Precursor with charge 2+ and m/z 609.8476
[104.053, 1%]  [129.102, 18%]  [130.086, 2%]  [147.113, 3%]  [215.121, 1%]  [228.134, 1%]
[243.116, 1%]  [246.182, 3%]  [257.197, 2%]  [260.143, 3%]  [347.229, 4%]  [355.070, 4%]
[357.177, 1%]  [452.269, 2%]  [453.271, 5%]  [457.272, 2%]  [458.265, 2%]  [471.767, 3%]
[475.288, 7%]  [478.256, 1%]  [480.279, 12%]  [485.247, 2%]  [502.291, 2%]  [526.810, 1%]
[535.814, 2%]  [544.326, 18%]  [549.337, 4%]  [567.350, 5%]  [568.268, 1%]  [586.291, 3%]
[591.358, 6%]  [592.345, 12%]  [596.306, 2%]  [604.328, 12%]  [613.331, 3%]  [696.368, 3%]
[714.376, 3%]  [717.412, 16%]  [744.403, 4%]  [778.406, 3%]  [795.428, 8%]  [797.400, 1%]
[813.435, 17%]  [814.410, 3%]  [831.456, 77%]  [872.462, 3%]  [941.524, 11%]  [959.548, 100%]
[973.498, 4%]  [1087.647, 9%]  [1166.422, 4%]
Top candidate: MKKNLEQTVK 0.99
Mods: none
Chemical formula: C52H95N15O16S
Error: +0.4 ppm
Intensity explained: 79%
Neutral mass: 1217.681 Da
Order not fixed by the main ion series: none
Matched peaks: {"y1": 147.11, "y2": 246.18, "y3": 347.23, "y4": 475.29, "y5": 604.33, "y6": 717.41, "y7": 831.46, "y8": 959.55, "y8^2": 480.28, "y9": 1087.65, "y9^2": 544.33, "b2": 260.14, "b6": 744.40, "b7": 872.46, "b8": 973.50, "y1-H2O": 129.10, "y1-NH3": 130.09, "y4-H2O": 457.27, "y4-NH3": 458.27, "y7-H2O": 813.44, "y8-NH3^2": 471.77, "y9-NH3^2": 535.81, "b2-NH3": 243.12, "b4-NH3": 485.25, "b8-H2O^2": 478.26, "int(NL)": 228.13, "int(KK)": 257.20, "int(NLE)": 357.18, "immonium M": 104.05}

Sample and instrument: Sampled organism(s): Mus musculus. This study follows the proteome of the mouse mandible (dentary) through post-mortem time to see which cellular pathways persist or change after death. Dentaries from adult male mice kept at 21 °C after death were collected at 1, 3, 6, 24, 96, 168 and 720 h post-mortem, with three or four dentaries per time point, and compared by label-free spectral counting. Experimental condition: strain: CBB6F1; material: mandible (dentary); genotype: wild type; treatment: post-mortem at 21 °C; time: 24 h post-mortem. Peptides were produced with trypsin as the protease. These spectra were measured on Q Exactive.